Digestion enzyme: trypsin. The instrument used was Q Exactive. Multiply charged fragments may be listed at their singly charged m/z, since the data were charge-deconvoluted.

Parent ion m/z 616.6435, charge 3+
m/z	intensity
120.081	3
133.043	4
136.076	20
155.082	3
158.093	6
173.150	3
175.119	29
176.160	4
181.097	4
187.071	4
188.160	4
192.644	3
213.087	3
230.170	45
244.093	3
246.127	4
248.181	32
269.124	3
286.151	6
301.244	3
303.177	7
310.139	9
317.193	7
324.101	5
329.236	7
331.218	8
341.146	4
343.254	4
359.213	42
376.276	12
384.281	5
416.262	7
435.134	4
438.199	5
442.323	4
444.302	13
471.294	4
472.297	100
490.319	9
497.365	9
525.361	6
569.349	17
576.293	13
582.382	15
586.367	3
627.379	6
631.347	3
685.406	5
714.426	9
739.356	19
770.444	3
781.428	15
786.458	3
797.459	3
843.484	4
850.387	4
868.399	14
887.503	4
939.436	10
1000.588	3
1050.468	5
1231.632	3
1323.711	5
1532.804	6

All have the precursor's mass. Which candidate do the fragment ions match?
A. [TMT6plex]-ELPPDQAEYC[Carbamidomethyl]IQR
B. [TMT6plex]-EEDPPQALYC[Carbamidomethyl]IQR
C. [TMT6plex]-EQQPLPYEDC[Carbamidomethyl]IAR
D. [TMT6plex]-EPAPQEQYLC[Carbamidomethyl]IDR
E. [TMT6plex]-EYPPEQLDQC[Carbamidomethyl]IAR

The answer is A. Compare the matched b and y ions: 11 for A, 6 for B, 2 for C, 2 for D and 2 for E.

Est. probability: 99%
Ions assigned: 133.043: Imm-C(cam); 136.076: Imm-Y; 158.093: y1-NH3; 175.119: y1; 213.087: int PD; 230.170: tag ion; 244.093: int DQ; 286.151: y2-NH3; 303.177: y2; 310.139: int PPD; 324.101: int YC[Carbamidomethyl]; 331.218: a1; 341.146: int PDQ; 359.213: b1; 416.262: y3; 438.199: int PPDQ; 444.302: a2; 472.297: b2; 569.349: b3; 576.293: y4; 739.356: y5; 781.428: b5; 850.387: y6-H2O; 868.399: y6; 939.436: y7; 1050.468: y8-NH3